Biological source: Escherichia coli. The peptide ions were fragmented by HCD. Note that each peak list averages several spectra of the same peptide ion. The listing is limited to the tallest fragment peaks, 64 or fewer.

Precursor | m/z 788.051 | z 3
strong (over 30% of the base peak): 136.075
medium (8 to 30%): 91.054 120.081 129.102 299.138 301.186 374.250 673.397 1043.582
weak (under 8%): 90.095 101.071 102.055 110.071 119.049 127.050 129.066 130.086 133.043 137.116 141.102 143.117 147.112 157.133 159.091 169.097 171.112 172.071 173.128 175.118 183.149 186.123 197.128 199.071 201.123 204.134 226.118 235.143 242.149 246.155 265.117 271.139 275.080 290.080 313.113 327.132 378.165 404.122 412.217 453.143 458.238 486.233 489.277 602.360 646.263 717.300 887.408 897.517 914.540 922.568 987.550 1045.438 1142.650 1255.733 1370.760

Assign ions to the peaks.
147.112 y1 +K, 374.250 y3 +RA, 489.277 y4 +D, 602.360 y5 +I, 673.397 y6 +A, 914.540 y8 +QL, 1043.582 y9 +E, 1142.650 y10 +V, 1255.733 y11 +I, 1370.760 y12 +D, 327.132 b2 +YY, 129.102 y1-H2O, 130.086 y1-NH3, 201.123 y2-NH3, 897.517 y8-NH3, 299.138 a2, 242.149 internal QL, 275.080 internal GGC(+57.02), 290.080 internal C(+57.02)E, 378.165 internal YVD, 404.122 internal GGC(+57.02)E, 453.143 internal C(+57.02)EY, 101.071 imm. Q, 102.055 imm. E, 133.043 imm. C(cam), 136.075 imm. Y

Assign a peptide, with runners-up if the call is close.
YYGGC(+57.02)EYVDIVEQLAIDRAK
Probability: 99%
Not ruled out: none found

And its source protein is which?
Serine hydroxymethyltransferase (glyA, P0A825), residues 64 to 83.

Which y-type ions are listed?
y1, y3, y4, y5, y6, y8, y9, y10, y11 and y12.

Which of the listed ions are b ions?
b2.

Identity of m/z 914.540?
Assignment for m/z 914.540: y8, i.e. the last 8 residues (QLAIDRAK), charge 1+.